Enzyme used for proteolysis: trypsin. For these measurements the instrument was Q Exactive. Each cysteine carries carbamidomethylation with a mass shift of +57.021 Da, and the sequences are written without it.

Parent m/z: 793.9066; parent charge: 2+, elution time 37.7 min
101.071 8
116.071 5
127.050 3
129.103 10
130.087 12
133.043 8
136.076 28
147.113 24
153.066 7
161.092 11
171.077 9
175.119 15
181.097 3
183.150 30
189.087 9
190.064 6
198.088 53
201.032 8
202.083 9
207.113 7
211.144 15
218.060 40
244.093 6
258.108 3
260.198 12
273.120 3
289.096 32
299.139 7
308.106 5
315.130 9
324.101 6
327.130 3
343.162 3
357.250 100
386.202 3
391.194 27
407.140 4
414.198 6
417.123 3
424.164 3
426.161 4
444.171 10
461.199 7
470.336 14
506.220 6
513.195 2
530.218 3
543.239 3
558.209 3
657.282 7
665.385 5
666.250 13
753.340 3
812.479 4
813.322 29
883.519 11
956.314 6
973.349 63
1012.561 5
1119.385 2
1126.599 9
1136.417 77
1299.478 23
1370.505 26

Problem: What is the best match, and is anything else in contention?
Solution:
- TSSNANEAENVIPIK - 99%

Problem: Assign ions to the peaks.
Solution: y1-H2O 129.103, y1-NH3 130.087, y1 147.113, a2 161.092, b2-H2O 171.077, b2 189.087, b3-H2O 258.108, y2 260.198, int(SNA) 273.120, int(ANE) 315.130, int(ENV) 343.162, y3 357.250, int(AENV) 414.198, b5-NH3 444.171, b5 461.199, y4 470.336, b6-NH3 558.209, y7 812.479, y8 883.519, y9 1012.561, y10 1126.599
Another precursor seems to contribute: GCAYYCFCDSER (2+, m/z 794.29): y1 175.119, b2 218.060, b3 289.096, y3 391.194, y4 506.220, y5 666.250, y6 813.322, y7 973.349, y8 1136.417, y9 1299.478, y10 1370.505